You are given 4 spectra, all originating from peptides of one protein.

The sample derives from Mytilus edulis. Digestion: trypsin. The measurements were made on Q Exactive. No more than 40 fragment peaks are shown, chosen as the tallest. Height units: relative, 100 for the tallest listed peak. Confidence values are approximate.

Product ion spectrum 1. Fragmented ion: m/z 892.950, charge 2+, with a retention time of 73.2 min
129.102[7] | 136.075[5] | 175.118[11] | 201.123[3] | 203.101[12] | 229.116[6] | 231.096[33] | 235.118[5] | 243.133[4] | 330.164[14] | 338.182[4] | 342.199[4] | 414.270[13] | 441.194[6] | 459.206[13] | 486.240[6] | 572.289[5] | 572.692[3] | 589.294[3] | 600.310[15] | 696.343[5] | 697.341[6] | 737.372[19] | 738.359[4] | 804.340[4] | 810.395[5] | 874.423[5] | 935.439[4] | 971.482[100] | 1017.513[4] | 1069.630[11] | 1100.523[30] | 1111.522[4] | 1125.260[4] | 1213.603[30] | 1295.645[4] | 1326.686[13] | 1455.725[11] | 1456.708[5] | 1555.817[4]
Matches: {"TEVELLEPHHYVYR": "99%"}
Assignments:
| m/z | ion |
|---|---|
| 971.482 | y7 |
| 231.096 | b2 |
| 1100.523 | y8 |
| 1213.603 | y9 |
| 737.372 | y5 |
| 600.310 | y4 |
| 330.164 | b3 |
| 1326.686 | y10 |
| 459.206 | b4 |
| 203.101 | a2 |
| 175.118 | y1 |
| 1455.725 | y11 |
| 486.240 | y7++ |
| 229.116 | internal EV |
| 441.194 | b4-H2O |
| 572.289 | b5 |
| 136.075 | imm Y |
| 235.118 | internal PH |
| 874.423 | y6 |
| 243.133 | internal EL |
| 342.199 | internal VEL |
| 338.182 | y2 |
| 201.123 | internal EV-CO |

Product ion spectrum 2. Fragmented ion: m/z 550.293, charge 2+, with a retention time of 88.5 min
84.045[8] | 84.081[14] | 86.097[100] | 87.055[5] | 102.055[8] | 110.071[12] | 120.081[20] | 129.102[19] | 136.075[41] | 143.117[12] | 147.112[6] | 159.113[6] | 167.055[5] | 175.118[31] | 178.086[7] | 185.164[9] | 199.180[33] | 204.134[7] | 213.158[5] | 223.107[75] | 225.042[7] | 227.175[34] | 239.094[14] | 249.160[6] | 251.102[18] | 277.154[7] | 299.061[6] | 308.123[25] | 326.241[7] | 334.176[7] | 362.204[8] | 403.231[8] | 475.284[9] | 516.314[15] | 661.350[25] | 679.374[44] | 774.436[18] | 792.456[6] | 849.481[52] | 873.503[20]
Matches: {"SYGIYIIDR": "99%"}
Assignments:
| m/z | ion |
|---|---|
| 86.097 | imm L/I |
| 223.107 | a2 |
| 849.481 | y7 |
| 679.374 | y5 |
| 136.075 | imm Y |
| 175.118 | y1 |
| 308.123 | b3 |
| 251.102 | b2 |
| 516.314 | y4 |
| 403.231 | y3 |
| 334.176 | internal YGI |
| 277.154 | internal IY |
| 249.160 | internal IY-CO |
| 792.456 | y6 |
Probably mixed in: ILVIGELGTGK, charge 2, m/z 550.34; its peaks: y1 147.112, y2 204.134, b2 227.175, b3 326.241, y4 362.204, y5 475.284, y7 661.350, y8 774.436, y9 873.503

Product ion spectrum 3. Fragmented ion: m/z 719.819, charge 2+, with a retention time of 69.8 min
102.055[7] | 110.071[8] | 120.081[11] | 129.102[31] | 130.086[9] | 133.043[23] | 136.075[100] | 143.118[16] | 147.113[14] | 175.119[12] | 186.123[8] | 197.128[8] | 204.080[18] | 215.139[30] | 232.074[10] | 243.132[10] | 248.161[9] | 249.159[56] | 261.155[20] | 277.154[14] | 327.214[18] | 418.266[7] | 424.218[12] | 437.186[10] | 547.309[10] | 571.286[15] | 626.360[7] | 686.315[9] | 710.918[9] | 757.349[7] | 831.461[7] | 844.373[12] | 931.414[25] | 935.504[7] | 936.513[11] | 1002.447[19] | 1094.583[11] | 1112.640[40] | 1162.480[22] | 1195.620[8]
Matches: {"YLC(cam)ASSADFYNK": "99%"}
Assignments:
| m/z | ion |
|---|---|
| 136.075 | imm Y |
| 249.159 | a2 |
| 129.102 | y1-H2O |
| 931.414 | y8 |
| 133.043 | imm C(cam) |
| 1162.480 | y10 |
| 261.155 | y2 |
| 1002.447 | y9 |
| 204.080 | internal C(cam)A-CO |
| 571.286 | y4 |
| 147.113 | y1 |
| 277.154 | b2 |
| 844.373 | y7 |
| 424.218 | y3 |
| 120.081 | imm F |
| 232.074 | internal C(cam)A |
| 437.186 | b3 |
| 686.315 | y5 |
| 130.086 | y1-NH3 |
| 757.349 | y6 |

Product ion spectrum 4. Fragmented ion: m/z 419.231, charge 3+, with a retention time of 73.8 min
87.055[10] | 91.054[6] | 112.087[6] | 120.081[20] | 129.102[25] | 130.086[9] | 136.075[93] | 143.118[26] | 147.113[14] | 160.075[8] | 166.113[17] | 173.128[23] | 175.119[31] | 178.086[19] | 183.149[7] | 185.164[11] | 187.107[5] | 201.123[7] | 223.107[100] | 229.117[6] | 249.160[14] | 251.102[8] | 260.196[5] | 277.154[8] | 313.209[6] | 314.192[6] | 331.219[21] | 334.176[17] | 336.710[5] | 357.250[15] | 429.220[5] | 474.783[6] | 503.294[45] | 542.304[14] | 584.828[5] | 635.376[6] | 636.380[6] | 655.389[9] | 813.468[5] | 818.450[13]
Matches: {"SYGIYIIDRR": "99%"}
Assignments:
| m/z | ion |
|---|---|
| 223.107 | a2 |
| 136.075 | imm Y |
| 503.294 | y8++ |
| 175.119 | y1 |
| 331.219 | y2 |
| 334.176 | internal YGI |
| 166.113 | y2++ |
| 249.160 | internal IY-CO |
| 542.304 | y4-NH3 |
| 818.450 | y6-NH3 |
| 655.389 | y5-NH3 |
| 251.102 | b2 |
| 277.154 | internal IY |
| 201.123 | internal ID-CO |
| 229.117 | internal ID |
| 314.192 | y2-NH3 |
| 313.209 | y2-H2O |
| 112.087 | imm R-NH3 |
| 474.783 | y7++ |
| 429.220 | y3-NH3 |
| 336.710 | y5++ |
| 584.828 | y9++ |

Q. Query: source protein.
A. Glycogen [starch] synthase (MEDL_19582, A0A8S3RBC4).

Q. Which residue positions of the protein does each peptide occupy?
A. TEVELLEPHHYVYR (44-57), YLCASSADFYNK (183-194), SYGIYIIDR (518-526), SYGIYIIDRR (518-527).

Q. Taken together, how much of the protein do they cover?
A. The coverage comes to 36 of 652 residues, or 6%.